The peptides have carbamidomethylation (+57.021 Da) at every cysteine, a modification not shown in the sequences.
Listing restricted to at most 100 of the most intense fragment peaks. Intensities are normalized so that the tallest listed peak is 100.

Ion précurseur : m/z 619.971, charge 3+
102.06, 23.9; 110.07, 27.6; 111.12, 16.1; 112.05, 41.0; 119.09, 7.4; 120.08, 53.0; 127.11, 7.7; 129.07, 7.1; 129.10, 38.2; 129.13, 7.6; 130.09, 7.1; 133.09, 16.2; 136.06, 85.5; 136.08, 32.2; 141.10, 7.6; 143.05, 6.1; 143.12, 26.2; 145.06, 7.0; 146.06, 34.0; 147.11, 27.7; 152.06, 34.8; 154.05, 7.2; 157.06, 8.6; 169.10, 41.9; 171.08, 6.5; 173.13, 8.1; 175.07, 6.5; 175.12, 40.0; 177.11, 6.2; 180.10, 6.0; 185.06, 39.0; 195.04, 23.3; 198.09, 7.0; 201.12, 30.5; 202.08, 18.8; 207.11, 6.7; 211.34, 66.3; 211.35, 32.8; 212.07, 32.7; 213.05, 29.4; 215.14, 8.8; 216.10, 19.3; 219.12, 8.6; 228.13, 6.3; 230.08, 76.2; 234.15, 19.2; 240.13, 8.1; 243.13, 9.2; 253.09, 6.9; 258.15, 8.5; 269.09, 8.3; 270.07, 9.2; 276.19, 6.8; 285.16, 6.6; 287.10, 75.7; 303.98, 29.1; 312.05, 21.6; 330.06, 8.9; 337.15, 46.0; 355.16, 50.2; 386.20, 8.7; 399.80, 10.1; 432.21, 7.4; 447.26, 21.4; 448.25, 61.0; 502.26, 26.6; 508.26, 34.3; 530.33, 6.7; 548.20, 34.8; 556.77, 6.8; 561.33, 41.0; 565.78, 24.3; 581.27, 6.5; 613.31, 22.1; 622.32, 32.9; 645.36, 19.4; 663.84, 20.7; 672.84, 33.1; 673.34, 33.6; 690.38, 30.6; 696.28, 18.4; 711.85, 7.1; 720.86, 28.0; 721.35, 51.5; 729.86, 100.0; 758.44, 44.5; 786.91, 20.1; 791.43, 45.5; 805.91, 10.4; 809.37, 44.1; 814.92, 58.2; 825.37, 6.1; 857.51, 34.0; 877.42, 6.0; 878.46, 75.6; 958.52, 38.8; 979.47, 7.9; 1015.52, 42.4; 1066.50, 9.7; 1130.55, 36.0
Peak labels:
E immonium 102.06
H immonium 110.07
int IS-CO 173.13
y1 175.12
int NT-H2O 198.09
int IS 201.12
a2 202.08
b2-H2O 212.07
b2-NH3 213.05
int TL 215.14
int NT 216.10
int LN 228.13
b2 230.08
int EI 243.13
int DH 253.09
b3-H2O 269.09
b3-NH3 270.07
int NGL 285.16
b3 287.10
int GLNT 386.20
y4 448.25
y9^2+ 508.26
y10-H2O^2+ 556.77
y5 561.33
y10^2+ 565.78
y11-H2O^2+ 613.31
y11^2+ 622.32
y12-H2O^2+ 663.84
y12^2+ 672.84
y12^2+ 13C 673.34
y6 690.38
y13-H2O^2+ 720.86
y13-NH3^2+ 721.35
y13^2+ 729.86
y7 791.43
y15-H2O^2+ 805.91
y15^2+ 814.92
b8-H2O 825.37
y8 878.46
y9 1015.52
y10 1130.55
Plausible peptides:
- DNGLNTLDHSTEISVSR (firm)
PTMs: none; Formula: C75H124N24O31; Monoisotopic mass: 1856.8864 Da; Share of listed intensity explained: 49%; Bonds covered: 13 of 16

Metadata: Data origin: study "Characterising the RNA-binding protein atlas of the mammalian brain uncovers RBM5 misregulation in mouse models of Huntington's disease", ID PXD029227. Sample species: Mus musculus. Recorded for this sample: material: brain hemisphere dissociated cells; genotype: wild type (R6/2 littermate); treatment: UV cross-linked (254 nm); extract: oligo(dT) pull-down of RNA-bound peptides; method: Q Exactive HF, C18 nanoLC, DDA. enzyme=trypsin. Peptides were fragmented with HCD.